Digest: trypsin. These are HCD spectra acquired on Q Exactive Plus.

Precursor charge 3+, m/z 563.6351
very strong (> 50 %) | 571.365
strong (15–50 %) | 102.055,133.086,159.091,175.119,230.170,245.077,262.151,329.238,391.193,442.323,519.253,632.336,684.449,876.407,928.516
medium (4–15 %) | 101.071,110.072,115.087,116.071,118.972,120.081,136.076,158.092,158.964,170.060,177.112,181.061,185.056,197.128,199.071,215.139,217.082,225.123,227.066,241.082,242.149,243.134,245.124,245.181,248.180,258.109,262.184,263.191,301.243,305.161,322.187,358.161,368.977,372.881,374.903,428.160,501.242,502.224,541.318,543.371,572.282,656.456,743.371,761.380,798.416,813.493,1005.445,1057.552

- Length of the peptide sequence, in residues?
  It has 12 residues.

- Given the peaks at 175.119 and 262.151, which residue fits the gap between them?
  Delta = 87.032; match: serine (S) (residue mass 87.032).

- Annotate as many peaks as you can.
  571.365: b_3; 262.151: y_2; 102.055: immonium E; 175.119: y_1; 519.253: y_4; 329.238: b_1; 442.323: b_2; 684.449: b_4; 230.170: whole tag; 632.336: y_5; 245.077: internal ED; 391.193: y_3; 876.407: y_7; 928.516: b_6; 543.371: a_3; 217.082: internal ES; 158.092: y_1-NH3; 301.243: a_1; 761.380: y_6; 227.066: internal ED-H2O; 813.493: b_5; 243.134: internal LE; 502.224: y_4-NH3; 743.371: y_6-H2O; 245.124: y_2-NH3; 242.149: internal LQ; 199.071: internal ES-H2O; 501.242: y_4-H2O; 101.071: immonium Q; 215.139: internal LE-CO; 1057.552: b_7; 258.109: internal QE; 225.123: internal LE-H2O; 656.456: a_4; 1005.445: y_8; 358.161: internal LED

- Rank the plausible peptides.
  [+229.1629]-VLELEDELQESR 99%

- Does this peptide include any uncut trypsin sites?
  No, none.

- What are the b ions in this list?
  b1, b2, b3, b4, b5, b6 and b7.